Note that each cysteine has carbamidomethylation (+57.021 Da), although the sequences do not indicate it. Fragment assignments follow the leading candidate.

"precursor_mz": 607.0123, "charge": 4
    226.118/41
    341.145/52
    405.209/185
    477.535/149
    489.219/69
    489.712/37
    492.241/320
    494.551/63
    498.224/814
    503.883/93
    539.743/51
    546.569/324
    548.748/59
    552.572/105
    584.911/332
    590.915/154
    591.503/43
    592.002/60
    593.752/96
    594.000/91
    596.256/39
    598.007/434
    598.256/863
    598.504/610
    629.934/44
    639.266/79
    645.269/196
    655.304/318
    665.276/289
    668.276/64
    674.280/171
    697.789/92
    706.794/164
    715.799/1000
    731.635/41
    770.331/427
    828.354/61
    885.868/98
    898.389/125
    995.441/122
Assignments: 226.118 int. PQ; 341.145 int. PQD; 405.209 y_4; 477.535 b_14(3+); 489.219 y_9-H2O(2+); 489.712 y_9-NH3(2+); 492.241 y_5; 498.224 y_9(2+); 539.743 y_10-H2O(2+); 548.748 y_10(2+); 552.572 b_16(3+); 590.915 b_17(3+); 645.269 b_18(3+); 655.304 y_6; 665.276 b_13(2+); 674.280 b_19(3+); 706.794 b_14-H2O(2+); 715.799 b_14(2+); 770.331 y_7; 828.354 b_16(2+); 885.868 b_17(2+); 898.389 y_8; 995.441 y_9
Ranking:
1. HSGFSTSDHSTANTPQDYSGNSK - 0.90
Modifications: none
Theoretical neutral mass: 2424.0214 Da
Precursor error: -0.5 ppm
Share of listed intensity explained: 60%
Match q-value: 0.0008
Observed mass: 2424.020 Da
Residues whose order the peaks leave open: H1-N13, G20-K23

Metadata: Sample from Mus musculus. Sample conditions: material: hippocampal synaptosomes; treatment: DSSO cross-linking. The protease here was trypsin. Which instrument and fragmentation? LTQ Orbitrap and CID.